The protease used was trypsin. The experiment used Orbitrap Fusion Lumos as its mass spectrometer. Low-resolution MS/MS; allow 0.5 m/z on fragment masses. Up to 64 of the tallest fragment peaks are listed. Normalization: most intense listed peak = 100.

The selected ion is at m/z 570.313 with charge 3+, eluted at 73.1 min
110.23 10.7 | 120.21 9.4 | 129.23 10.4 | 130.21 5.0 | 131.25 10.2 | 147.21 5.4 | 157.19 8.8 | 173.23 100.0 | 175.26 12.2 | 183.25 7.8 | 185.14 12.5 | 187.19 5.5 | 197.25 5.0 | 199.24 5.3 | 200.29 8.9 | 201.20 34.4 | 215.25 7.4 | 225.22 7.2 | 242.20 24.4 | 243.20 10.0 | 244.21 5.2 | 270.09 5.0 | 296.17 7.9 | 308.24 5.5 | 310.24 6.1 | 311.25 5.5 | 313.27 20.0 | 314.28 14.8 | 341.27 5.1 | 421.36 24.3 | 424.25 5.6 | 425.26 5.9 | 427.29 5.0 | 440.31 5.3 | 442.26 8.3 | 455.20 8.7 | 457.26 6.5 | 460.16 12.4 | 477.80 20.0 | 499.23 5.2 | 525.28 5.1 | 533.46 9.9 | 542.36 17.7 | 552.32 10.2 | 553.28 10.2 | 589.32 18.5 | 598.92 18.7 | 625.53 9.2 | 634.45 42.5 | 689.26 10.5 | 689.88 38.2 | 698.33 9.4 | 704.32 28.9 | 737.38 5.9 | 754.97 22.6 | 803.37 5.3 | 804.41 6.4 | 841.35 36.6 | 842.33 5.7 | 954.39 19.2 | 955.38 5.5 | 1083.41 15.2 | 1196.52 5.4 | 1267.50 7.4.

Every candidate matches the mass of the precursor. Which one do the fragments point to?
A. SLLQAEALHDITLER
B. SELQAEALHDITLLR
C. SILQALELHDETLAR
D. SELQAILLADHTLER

C, that is, SILQALELHDETLAR. b and y ions matched: 11 for A, 4 for B, 20 for C and 6 for D.

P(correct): 0.99
Assignments: 110.23 -> immonium H, 157.19 -> y1-H2O, 173.23 -> a2, 175.26 -> y1, 201.20 -> b2, 296.17 -> b3-H2O, 341.27 -> y3-H2O, 421.36 -> y7++, 424.25 -> b4-H2O, 425.26 -> b4-NH3, 442.26 -> b4, 460.16 -> y4, 477.80 -> y8++, 533.46 -> y9-H2O++, 542.36 -> y9++, 589.32 -> y5, 598.92 -> y10++, 625.53 -> b11++ or y11-H2O++, 634.45 -> y11++, 698.33 -> y12++, 704.32 -> y6, 737.38 -> b7-H2O, 754.97 -> y13++, 841.35 -> y7, 842.33 -> y7 isotope, 954.39 -> y8, 955.38 -> y8 isotope, 1083.41 -> y9, 1196.52 -> y10, 1267.50 -> y11